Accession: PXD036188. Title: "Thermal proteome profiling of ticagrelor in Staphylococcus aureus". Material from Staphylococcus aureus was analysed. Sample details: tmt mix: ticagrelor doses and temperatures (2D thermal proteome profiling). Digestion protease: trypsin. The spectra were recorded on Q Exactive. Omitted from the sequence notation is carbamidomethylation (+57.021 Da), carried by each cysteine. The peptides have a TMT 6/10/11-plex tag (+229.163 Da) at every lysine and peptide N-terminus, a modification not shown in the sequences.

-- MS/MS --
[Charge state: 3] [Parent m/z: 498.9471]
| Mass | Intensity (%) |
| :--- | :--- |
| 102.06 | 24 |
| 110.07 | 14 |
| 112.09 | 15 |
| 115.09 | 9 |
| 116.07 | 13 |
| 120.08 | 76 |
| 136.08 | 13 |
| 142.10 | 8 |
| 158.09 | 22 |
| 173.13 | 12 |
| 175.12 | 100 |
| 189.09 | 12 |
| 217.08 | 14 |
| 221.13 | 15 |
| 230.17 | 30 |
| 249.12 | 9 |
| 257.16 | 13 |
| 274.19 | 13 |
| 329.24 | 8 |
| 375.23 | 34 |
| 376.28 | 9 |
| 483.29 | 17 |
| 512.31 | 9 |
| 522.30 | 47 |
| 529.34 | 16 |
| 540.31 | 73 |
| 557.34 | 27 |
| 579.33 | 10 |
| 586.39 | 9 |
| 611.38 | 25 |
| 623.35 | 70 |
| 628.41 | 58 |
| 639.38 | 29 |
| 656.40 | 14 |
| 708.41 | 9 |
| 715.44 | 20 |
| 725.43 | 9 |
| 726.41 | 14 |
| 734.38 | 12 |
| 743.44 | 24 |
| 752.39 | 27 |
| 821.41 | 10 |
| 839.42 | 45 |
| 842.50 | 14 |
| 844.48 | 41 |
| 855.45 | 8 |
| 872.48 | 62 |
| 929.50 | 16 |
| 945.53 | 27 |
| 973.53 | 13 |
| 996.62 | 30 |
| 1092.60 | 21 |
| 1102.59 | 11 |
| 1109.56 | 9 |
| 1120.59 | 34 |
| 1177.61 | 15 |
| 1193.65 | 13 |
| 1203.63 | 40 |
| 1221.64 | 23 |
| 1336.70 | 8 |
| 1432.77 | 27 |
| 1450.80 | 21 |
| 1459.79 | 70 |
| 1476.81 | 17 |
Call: RGGGVSETFTVR
Reliability: 99%
Other possibilities: none found
Mods: only the fixed ones; Molecular formula: C61[13C]4H108N19[15N]O20; Calculated mass: 1493.8153 Da; Matched intensity: 76%; Cleavages seen: 9 of 11; Source protein: Large ribosomal subunit protein bL19 (rplS, P66082); Protein positions: 53-64; Stretches of unproven order: none
Marked peaks: y1 (175.12), y2 (274.19), y3 (375.23), y4 (522.30), y5 (623.35), y6 (752.39), y7 (839.42), y11 (1109.56), b4 (557.34), b5 (656.40), b6 (743.44), b7 (872.48), b8 (973.53), b9 (1120.59), b10 (1221.64), y1-NH3 (158.09), y2-NH3 (257.16), y6-H2O (734.38), y7-H2O (821.41), b3-NH3 (483.29), b4-NH3 (540.31), b5-NH3 (639.38), b6-H2O (725.43), b6-NH3 (726.41), b7-NH3 (855.45), b9-H2O (1102.59), b10-H2O (1203.63), a4 (529.34), a5 (628.41), a6 (715.44), a7 (844.48), a8 (945.53), a9 (1092.60), a10 (1193.65), int SE-CO (189.09), int SE (217.08), int TF-CO (221.13), int TF (249.12), immonium E (102.06), immonium R-NH3 (112.09), immonium F (120.08), whole tag (230.17)